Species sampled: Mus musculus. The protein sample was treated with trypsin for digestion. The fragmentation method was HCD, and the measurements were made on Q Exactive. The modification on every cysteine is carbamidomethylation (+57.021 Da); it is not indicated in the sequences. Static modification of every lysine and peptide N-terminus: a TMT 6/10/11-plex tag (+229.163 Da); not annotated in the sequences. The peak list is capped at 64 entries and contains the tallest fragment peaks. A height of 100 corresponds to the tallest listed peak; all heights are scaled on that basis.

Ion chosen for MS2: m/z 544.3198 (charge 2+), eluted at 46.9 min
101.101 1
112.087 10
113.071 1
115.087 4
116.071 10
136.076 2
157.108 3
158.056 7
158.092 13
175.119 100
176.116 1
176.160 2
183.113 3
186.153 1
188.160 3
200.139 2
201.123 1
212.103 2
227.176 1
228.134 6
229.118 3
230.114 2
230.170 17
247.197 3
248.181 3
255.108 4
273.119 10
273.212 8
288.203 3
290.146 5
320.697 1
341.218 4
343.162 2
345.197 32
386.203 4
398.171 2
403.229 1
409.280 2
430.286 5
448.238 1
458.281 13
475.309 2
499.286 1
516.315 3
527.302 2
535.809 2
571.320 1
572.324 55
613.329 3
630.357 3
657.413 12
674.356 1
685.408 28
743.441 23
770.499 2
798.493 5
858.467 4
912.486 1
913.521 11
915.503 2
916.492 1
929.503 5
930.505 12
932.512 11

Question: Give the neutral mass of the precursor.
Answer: Result 1086.625 Da; calc: (m/z − 1.00728) × 2.

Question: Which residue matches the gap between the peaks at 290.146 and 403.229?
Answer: Spacing 113.083 -> leucine or isoleucine (L/I), residue mass 113.084.

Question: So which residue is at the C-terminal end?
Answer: R, arginine.

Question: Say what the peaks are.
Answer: 175.119 -> y1, 290.146 -> y2, 403.229 -> y3, 516.315 -> y4, 630.357 -> y5, 743.441 -> y6, 345.197 -> b1, 458.281 -> b2, 572.324 -> b3, 685.408 -> b4, 798.493 -> b5, 913.521 -> b6, 157.108 -> y1-18, 158.092 -> y1-17, 273.119 -> y2-17, 386.203 -> y3-17, 499.286 -> y4-17, 613.329 -> y5-17, 430.286 -> a2, 657.413 -> a4, 770.499 -> a5, 535.809 -> precursor-17^2+, 200.139 -> internal LN-28, 201.123 -> internal LD-28, 227.176 -> internal LL, 228.134 -> internal LN, 229.118 -> internal LD, 341.218 -> internal LNL, 112.087 -> R-17 immonium, 230.170 -> cleaved tag

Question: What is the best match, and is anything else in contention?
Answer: DLNLLDR (99%)

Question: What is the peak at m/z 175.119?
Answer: m/z 175.119 = y1; the last residue (R), charge 1+.

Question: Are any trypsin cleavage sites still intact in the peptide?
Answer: None present.

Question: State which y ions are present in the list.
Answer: y1, y2, y3, y4, y5 and y6.